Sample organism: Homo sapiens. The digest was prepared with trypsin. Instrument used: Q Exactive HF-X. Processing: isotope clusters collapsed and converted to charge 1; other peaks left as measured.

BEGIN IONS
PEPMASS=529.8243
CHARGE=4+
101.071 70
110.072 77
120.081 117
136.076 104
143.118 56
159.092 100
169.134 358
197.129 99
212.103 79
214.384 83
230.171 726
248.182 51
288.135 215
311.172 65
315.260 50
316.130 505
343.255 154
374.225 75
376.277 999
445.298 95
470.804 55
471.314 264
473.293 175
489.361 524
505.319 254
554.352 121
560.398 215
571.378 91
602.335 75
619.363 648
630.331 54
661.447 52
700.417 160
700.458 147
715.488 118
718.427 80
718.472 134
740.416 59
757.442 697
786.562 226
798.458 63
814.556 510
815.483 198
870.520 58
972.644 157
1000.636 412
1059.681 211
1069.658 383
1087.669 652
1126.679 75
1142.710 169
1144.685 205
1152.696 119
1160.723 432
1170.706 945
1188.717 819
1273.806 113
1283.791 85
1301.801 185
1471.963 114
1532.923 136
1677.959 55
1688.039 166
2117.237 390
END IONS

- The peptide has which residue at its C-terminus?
  K, lysine.

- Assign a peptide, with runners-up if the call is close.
  [TMT6plex]-AK[TMT6plex]GVWSTLPVNEK[TMT6plex]
Est. probability: 99%

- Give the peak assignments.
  [(376.277, "y_1"), (1170.706, "b_7-H2O"), (1188.717, "b_7"), (230.171, "tag ion"), (1087.669, "b_6"), (619.363, "y_3"), (814.556, "b_4"), (1160.723, "a_7"), (1000.636, "b_5"), (1069.658, "b_6-H2O"), (169.134, "int. PV-CO"), (505.319, "y_2"), (786.562, "a_4"), (815.483, "y_5"), (1301.801, "b_8"), (700.417, "y_4-H2O"), (972.644, "a_5"), (715.488, "b_3"), (1273.806, "a_8"), (159.092, "imm W"), (197.129, "int. PV"), (1283.791, "b_8-H2O"), (718.427, "y_4"), (602.335, "y_3-NH3"), (311.172, "int. PVN"), (798.458, "y_5-NH3")]

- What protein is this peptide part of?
  YTH domain-containing protein 1 (YTHDC1, Q96MU7), residues 373 to 385.

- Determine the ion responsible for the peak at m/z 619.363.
  The ion y_3 accounts for m/z 619.363: the last 3 residues (NEK), charge 1+.